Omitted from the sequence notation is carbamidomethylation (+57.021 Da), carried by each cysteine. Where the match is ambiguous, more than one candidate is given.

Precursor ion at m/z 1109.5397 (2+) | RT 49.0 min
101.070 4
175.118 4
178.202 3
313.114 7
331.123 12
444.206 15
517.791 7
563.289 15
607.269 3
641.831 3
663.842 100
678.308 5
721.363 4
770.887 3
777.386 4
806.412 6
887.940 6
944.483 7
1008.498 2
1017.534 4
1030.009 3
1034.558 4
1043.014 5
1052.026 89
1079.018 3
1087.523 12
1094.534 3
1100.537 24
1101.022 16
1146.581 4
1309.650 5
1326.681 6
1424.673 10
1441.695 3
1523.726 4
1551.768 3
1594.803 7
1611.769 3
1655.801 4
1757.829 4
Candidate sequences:
1. DSQIYAVDYETLTRPFSGR (99%)
Elemental formula: C98H148N26O33 | Theoretical neutral mass: 2217.0702 Da | Order taken from the database: Y9-E10, T11-R14, P15-G18
Labelled peaks: 101.070: immonium Q; 175.118: y1; 313.114: b3-H2O; 331.123: b3; 444.206: b4; 517.791: y9 2+; 563.289: y5; 607.269: b5; 663.842: y11 2+; 678.308: b6; 721.363: y12 2+; 770.887: y13 2+; 777.386: b7; 806.412: y14 2+; 887.940: y15 2+; 944.483: y16 2+; 1008.498: y17 2+; 1017.534: y9-NH3; 1034.558: y9; 1043.014: y18-H2O 2+; 1052.026: y18 2+; 1100.537: precursor-H2O 2+; 1101.022: precursor-NH3 2+; 1146.581: y10-NH3; 1309.650: y11-NH3; 1326.681: y11; 1424.673: y12-NH3; 1441.695: y12; 1523.726: y13-NH3; 1594.803: y14-NH3; 1655.801: b14; 1757.829: y15-NH3

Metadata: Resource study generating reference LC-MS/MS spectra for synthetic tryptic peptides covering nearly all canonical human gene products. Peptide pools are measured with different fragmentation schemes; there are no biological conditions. Sample details: run type: standard. The fragmentation method was HCD. Source: synthetic peptides.